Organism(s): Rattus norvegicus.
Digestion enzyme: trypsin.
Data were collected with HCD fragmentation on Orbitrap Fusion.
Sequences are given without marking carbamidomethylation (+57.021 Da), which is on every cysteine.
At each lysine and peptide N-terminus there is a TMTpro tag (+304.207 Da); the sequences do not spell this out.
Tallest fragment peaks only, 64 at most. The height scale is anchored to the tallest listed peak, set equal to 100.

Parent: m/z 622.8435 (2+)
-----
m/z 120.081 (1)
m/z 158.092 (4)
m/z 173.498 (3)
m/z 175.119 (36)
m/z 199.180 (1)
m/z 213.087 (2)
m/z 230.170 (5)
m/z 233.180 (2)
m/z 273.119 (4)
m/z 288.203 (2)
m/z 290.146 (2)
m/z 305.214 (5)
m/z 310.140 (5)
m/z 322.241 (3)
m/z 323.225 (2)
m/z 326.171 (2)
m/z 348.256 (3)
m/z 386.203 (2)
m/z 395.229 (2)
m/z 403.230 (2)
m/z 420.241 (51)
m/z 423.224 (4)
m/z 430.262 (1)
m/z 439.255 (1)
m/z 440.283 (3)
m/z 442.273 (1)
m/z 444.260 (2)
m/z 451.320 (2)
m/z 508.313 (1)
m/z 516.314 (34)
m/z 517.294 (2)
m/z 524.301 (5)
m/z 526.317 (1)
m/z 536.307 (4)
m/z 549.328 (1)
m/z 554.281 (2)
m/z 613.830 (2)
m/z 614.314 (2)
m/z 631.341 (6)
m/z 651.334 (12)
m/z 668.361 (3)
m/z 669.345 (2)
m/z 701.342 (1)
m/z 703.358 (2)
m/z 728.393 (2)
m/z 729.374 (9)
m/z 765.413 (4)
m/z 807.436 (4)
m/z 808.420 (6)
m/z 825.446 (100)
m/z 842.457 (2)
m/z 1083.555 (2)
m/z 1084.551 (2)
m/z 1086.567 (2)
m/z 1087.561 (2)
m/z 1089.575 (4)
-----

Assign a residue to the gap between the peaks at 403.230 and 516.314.
The spacing comes out at 113.084. That corresponds to leucine or isoleucine (L/I), residue mass 113.084.

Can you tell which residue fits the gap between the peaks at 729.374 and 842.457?
Between the peaks lies a gap of 113.083, matching leucine or isoleucine (L/I), for which the residue mass is 113.084.

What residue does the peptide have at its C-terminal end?
Arginine, R.

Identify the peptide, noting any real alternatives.
1) DPPDLLDR: 99%

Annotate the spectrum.
m/z 825.446: y7
m/z 420.241: b1
m/z 175.119: y1
m/z 516.314: y4
m/z 651.334: int(PPDLLD)
m/z 729.374: b4
m/z 631.341: y5
m/z 808.420: y7-NH3
m/z 310.140: int(PPD)
m/z 305.214: cleaved tag
m/z 273.119: y2-NH3
m/z 807.436: y7-H2O
m/z 158.092: y1-NH3
m/z 536.307: int(PPDLL)
m/z 423.224: int(PPDL)
m/z 842.457: b5
m/z 290.146: y2
m/z 728.393: y6
m/z 213.087: int(PD)
m/z 386.203: y3-NH3
m/z 326.171: int(PDL)
m/z 517.294: b2
m/z 554.281: int(PDLLD)
m/z 614.314: y5-NH3
m/z 403.230: y3
m/z 439.255: int(PDLL)

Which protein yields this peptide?
Spermatid perinuclear RNA-binding protein (Strbp, Q9JKU6), residues 185 to 192.

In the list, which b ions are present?
b1, b2, b4 and b5.